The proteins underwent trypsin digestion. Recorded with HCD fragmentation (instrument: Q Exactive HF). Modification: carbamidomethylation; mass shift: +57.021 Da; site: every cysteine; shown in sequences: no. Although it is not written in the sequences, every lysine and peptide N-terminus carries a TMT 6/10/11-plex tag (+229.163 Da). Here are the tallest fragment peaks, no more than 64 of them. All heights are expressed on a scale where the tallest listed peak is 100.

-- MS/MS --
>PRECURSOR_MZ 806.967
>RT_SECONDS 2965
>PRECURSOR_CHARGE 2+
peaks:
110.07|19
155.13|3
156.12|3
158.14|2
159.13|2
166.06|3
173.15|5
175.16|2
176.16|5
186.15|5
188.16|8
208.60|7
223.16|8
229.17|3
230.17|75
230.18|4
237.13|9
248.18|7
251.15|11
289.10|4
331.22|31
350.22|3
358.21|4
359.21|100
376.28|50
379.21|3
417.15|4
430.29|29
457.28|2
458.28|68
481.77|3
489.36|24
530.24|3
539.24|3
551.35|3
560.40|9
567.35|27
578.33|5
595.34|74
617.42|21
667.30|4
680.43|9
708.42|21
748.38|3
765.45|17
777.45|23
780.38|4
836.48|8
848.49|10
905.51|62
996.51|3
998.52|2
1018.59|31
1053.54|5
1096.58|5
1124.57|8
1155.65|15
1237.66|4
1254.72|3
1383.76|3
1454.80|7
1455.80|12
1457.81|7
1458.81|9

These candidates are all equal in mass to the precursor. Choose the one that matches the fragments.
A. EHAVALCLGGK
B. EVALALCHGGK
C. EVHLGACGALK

Candidate C: EVHLGACGALK. Series b and y, matched ions: 4 for A, 7 for B and 21 for C.

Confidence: almost certain
Ion assignments: 110.07 [immonium H], 223.16 [int HL-CO], 230.17 [tag ion], 237.13 [int VH], 251.15 [int HL], 289.10 [int GAC], 331.22 [a1], 350.22 [int VHL], 359.21 [b1], 376.28 [y1], 379.21 [int HLGA], 430.29 [a2], 458.28 [b2], 489.36 [y2], 560.40 [y3], 567.35 [a3], 578.33 [y9^2+], 595.34 [b3], 617.42 [y4], 680.43 [a4], 708.42 [b4], 765.45 [b5], 777.45 [y5], 836.48 [b6], 848.49 [y6], 905.51 [y7], 996.51 [b7], 1018.59 [y8], 1053.54 [b8], 1096.58 [a9], 1124.57 [b9], 1155.65 [y9], 1237.66 [b10], 1254.72 [y10]